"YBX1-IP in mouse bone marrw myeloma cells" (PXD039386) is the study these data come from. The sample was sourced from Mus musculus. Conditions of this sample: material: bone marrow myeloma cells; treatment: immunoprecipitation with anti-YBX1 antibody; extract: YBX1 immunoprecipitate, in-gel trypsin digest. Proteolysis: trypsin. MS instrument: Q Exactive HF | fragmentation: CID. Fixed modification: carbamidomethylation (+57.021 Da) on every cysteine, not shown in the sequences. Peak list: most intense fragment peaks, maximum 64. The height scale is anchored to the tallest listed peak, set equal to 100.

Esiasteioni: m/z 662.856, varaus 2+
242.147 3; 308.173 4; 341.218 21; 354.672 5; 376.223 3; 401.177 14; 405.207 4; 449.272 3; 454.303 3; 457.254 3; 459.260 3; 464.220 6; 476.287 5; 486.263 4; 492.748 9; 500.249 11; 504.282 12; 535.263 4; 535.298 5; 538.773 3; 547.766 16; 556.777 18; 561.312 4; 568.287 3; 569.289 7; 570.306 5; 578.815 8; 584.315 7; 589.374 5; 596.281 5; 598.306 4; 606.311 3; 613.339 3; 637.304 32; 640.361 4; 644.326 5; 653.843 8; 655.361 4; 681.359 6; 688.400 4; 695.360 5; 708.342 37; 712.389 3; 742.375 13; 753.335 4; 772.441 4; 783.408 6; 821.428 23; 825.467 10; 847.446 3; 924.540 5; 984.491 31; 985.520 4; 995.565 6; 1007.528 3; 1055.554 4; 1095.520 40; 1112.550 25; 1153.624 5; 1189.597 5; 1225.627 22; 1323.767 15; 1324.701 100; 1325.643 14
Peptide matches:
1. VIQYLAHVASSH, 0.99
Mods: none
Monoisotopic mass: 1323.6935 Da
Backbone bonds with an ion: 9 of 11
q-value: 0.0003
Precursor neutral mass: 1323.697 Da
Peptide ends: one end was not made by the enzyme
Fragment annotation: 308.173 = int. AHV; 341.218 = b3; 354.672 = y7++; 401.177 = y4; 476.287 = a4; 486.263 = b4-H2O; 492.748 = y9++; 500.249 = y5; 504.282 = b4; 547.766 = y10-H2O++; 556.777 = y10++; 637.304 = y6; 653.843 = prec-H2O++; 688.400 = b6; 708.342 = y7; 821.428 = y8; 825.467 = b7; 924.540 = b8; 984.491 = y9; 995.565 = b9; 1095.520 = y10-NH3; 1112.550 = y10; 1225.627 = y11; 1324.701 = prec